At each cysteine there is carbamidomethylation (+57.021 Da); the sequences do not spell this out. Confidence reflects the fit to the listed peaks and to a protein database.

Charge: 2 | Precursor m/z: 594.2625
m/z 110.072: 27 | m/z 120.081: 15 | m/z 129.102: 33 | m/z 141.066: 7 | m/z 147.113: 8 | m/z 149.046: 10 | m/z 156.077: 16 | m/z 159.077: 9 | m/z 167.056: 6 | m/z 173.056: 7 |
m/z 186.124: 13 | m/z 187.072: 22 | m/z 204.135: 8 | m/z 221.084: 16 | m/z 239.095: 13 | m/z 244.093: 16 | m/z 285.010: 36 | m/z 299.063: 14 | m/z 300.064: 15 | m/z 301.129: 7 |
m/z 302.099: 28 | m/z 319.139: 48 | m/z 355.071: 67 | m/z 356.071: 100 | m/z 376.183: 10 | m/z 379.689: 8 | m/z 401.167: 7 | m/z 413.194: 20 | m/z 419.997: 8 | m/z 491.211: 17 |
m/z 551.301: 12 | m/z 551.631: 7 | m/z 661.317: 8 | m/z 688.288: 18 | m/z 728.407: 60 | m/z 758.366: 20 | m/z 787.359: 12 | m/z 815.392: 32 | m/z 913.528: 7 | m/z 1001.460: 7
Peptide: DGEVVSESTQH
Confidence: 0.99
Could also be: none found
Elemental formula: C47H74N14O22 | Calculated monoisotopic mass: 1186.5102 Da | Mass error: +0.2 ppm | Backbone bonds with an ion: 6 of 10 | Measured neutral mass: 1186.510 Da | Termini: one end was not made by the enzyme
Assignments: immonium H 110.072, y(1) 156.077, b(2) 173.056, y(5)(2+) 301.129, b(3) 302.099, b(4) 401.167, y(6) 688.288, y(7) 787.359

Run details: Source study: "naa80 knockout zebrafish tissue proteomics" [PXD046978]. Sample from Danio rerio. Sample conditions: material: gut; genotype: wild type. Protein cleavage by trypsin. Instrument used: Orbitrap Exploris 480. Fragmentation used: HCD.